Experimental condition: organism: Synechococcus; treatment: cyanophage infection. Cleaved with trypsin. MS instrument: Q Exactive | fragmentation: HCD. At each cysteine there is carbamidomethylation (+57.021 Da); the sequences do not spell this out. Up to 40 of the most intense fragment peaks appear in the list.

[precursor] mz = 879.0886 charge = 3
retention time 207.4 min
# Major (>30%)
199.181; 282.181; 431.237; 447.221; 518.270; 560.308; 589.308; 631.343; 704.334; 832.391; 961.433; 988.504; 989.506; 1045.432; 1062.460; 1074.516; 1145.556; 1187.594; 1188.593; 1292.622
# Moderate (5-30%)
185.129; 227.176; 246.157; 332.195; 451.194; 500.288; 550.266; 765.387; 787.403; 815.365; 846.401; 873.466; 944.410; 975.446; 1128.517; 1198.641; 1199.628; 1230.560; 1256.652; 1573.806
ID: WEYQNGQGVPALFAIEQDASGQAR (prob. 99%)
Elemental formula: C116H171N33O38; Monoisotopic mass: 2634.2463 Da; Mass error: -0.9 ppm; Explained intensity: 64%; Bond coverage: 12 of 23; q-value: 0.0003; Observed mass: 2634.244 Da; Stretches of unproven order: W1-V9, P10-A11, G21-Q22, A23-R24
Ion assignments: 185.129 int. AL; 246.157 y2; 282.181 int. PAL; 332.195 int. ALF; 431.237 y4; 451.194 a3; 500.288 int. PALFA; 518.270 y5; 589.308 y6; 704.334 y7; 787.403 y15^2; 815.365 y8-NH3; 832.391 y8; 944.410 y9-NH3; 961.433 y9; 1045.432 b9-NH3; 1062.460 b9; 1074.516 y10; 1128.517 y11-NH3; 1145.556 y11; 1230.560 b11; 1292.622 y12; 1573.806 y15